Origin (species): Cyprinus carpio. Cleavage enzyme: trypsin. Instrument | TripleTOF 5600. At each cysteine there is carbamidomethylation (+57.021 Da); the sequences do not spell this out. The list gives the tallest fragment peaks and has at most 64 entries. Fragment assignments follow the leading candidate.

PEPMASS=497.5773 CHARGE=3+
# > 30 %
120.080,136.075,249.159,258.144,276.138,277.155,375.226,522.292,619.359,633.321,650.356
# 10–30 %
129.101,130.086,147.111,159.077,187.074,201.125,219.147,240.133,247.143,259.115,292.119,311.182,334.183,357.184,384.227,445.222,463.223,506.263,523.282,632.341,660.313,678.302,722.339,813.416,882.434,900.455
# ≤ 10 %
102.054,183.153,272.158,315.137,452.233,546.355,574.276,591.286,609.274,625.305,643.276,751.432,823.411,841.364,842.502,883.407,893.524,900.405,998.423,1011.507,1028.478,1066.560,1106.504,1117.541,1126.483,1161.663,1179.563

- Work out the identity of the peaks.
  - y1+, 147.111
- y3+, 375.226
- y4+, 522.292
- y5+, 650.356
- y6+, 813.416
- y7+, 900.455
- b2+, 277.155
- b3+, 334.183
- b4+, 463.223
- b5+, 591.286
- b6+, 678.302
- b7+, 841.364
- y1-NH3+, 130.086
- y2-H2O+, 258.144
- y5-H2O+, 632.341
- y5-NH3+, 633.321
- y7-H2O+, 882.434
- y7-NH3+, 883.407
- a2+, 249.159
- internal GE-CO, 159.077
- internal GE, 187.074
- internal FV, 247.143
- internal QF, 276.138
- immonium E, 102.054
- immonium F, 120.080
- immonium Y, 136.075

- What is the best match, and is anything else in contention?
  {"LYGEQSYQFVEK": 0.99}